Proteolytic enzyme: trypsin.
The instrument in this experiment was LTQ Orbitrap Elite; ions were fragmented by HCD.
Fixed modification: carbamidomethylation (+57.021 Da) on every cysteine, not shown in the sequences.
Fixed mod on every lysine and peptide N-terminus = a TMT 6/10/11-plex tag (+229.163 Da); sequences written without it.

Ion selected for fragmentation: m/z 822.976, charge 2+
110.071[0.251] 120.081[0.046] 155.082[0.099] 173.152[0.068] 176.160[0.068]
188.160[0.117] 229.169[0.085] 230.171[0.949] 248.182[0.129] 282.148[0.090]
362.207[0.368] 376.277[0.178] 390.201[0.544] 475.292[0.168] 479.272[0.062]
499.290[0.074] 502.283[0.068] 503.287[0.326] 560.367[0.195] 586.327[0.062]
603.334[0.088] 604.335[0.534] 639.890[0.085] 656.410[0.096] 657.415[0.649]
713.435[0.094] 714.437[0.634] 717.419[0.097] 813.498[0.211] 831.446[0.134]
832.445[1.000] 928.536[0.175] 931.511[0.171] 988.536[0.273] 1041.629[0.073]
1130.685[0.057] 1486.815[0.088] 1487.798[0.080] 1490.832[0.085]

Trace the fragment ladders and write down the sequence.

The neutral mass is 1643.937 Da for the 2+ precursor at m/z 822.976.

The y ions, taken from the C-terminus, build up from water plus a proton (19.018):
y1 376.277: +357.259 = K(+229.16)
y3 560.367: +184.090 = possibly P + S
y4 657.415: +97.048 = P
y5 714.437: +57.022 = G
y6 813.498: +99.061 = V
y7 928.536: +115.038 = D
y8 1041.629: +113.093 = L/I
Intact peptide (MH+) less the final y ion: 603.32 = a gap, not read here

With a proton (1.007) as the starting point, the b ladder from the N-terminus reads:
b1 390.201: +389.194 = C(+57.02) with the terminal +229.16
b2 503.287: +113.086 = L/I
b3 604.335: +101.048 = T
b4 717.419: +113.084 = L/I
b5 832.445: +115.026 = D
b6 931.511: +99.066 = V
b7 988.536: +57.025 = G

Together the steps give CLTLDVGP[184.090 Da]K, with each open stretch written as its mass. L is written for L/I.

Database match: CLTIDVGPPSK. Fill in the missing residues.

- PS: calculated 184.085, observed 184.090
Whole peptide: calculated 1643.932 Da, measured 1643.937.

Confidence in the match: near certain
Ion assignments: 832.45 -> b(5)+, 230.17 -> whole tag, 657.42 -> y(4)+, 714.44 -> y(5)+, 390.20 -> b(1)+, 604.34 -> b(3)+, 362.21 -> a(1)+, 503.29 -> b(2)+, 988.54 -> b(7)+, 813.50 -> y(6)+, 560.37 -> y(3)+, 376.28 -> y(1)+, 928.54 -> y(7)+, 931.51 -> b(6)+, 475.29 -> a(2)+, 155.08 -> int GP, 717.42 -> b(4)+, 282.15 -> int PPS, 1041.63 -> y(8)+, 586.33 -> b(3)-H2O+